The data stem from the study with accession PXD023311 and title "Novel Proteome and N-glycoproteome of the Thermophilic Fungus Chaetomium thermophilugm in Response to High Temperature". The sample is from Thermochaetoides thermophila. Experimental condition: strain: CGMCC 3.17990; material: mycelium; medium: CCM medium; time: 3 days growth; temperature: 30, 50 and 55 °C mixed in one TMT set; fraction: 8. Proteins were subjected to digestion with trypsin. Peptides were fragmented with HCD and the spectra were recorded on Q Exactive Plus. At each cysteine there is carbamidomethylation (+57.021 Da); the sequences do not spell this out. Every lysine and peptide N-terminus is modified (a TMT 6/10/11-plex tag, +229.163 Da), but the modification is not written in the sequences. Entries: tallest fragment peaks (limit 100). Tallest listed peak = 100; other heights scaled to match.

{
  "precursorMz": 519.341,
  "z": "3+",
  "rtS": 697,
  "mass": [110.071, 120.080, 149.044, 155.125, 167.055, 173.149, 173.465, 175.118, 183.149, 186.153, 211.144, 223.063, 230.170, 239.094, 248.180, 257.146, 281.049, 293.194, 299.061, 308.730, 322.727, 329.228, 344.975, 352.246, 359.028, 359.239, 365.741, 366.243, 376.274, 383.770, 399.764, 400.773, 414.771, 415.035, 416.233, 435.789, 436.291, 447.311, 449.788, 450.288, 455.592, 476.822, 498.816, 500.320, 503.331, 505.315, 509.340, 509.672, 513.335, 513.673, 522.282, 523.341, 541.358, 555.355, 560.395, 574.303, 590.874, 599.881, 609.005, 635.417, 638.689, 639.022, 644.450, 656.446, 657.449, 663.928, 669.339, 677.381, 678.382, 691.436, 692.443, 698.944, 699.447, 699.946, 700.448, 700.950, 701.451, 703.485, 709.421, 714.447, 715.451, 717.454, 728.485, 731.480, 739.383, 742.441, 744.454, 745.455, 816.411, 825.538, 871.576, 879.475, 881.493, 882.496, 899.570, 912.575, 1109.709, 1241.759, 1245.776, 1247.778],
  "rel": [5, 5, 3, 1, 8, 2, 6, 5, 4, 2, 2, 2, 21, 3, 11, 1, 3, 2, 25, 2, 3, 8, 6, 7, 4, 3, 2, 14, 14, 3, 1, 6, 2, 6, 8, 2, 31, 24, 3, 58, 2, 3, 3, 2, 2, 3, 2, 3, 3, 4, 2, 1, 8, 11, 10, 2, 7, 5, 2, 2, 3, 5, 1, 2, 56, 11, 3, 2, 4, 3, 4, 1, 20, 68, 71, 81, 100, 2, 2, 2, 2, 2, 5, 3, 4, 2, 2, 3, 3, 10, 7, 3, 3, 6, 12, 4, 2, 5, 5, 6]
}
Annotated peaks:
376.274	y1 +K
447.311	y2 +A
560.395	y3 +I
657.449	y4 +P
329.228	y4++
728.485	y5 +A
825.538	y6 +P
912.575	y7 +S
635.417	y8++ +K
644.450	b2 +GK
322.727	b2++
731.480	b3 +S
366.243	b3++
414.771	b4++ +P
899.570	b5 +A
450.288	b5++
498.816	b6++ +P
1109.709	b7 +I
555.355	b7++
590.874	b8++ +A
714.447	b3-NH3
703.485	a3
871.576	a5
513.335	precursor-H2O+++
230.170	intact tag
513.673	precursor-H2O+++ M+1
Sequences that fit:
1. GKSPAPIAK (firm, 99%)
Calculated monoisotopic mass: 1555.0066 Da
Cleavages seen: 8 of 8
Measured neutral mass: 1555.001 Da
Residues the ladder does not order: none